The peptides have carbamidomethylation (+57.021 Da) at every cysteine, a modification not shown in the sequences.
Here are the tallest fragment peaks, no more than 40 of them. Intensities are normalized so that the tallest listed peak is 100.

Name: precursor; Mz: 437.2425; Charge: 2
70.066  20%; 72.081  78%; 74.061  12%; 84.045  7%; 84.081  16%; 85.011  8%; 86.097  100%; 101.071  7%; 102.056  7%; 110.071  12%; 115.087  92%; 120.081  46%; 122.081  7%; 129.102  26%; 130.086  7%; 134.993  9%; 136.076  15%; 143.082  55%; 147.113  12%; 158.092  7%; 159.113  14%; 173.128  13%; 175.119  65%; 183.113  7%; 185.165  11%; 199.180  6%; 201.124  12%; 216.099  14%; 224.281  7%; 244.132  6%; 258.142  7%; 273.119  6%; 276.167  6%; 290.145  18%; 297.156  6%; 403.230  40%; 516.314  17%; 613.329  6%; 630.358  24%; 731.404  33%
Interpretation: (+43.01)-VTNIIDR
Reliability: 60%
Competing matches: (+43.01)-VTNILDR (confidence 30%)
Fragment assignments (best match): 175.119 -> y1, 290.145 -> y2, 403.230 -> y3, 516.314 -> y4, 630.358 -> y5, 731.404 -> y6, 143.082 -> b1, 244.132 -> b2, 158.092 -> y1-NH3, 273.119 -> y2-NH3, 613.329 -> y5-NH3, 115.087 -> a1, 216.099 -> int TN, 72.081 -> immonium V, 74.061 -> immonium T, 86.097 -> immonium L/I

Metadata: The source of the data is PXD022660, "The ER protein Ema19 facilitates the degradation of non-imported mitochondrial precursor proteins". Organisms in this study: Chlamydomonas reinhardtii and Saccharomyces cerevisiae. Sample details: material: cell lysate; medium: full medium with 2% glucose; extract: GFP-Trap co-immunoprecipitation, on-bead tryptic digest. Proteolysis was carried out with trypsin. Mass spectrometer used: Q Exactive HF. The software merged each recognised isotope cluster into one peak at charge 1.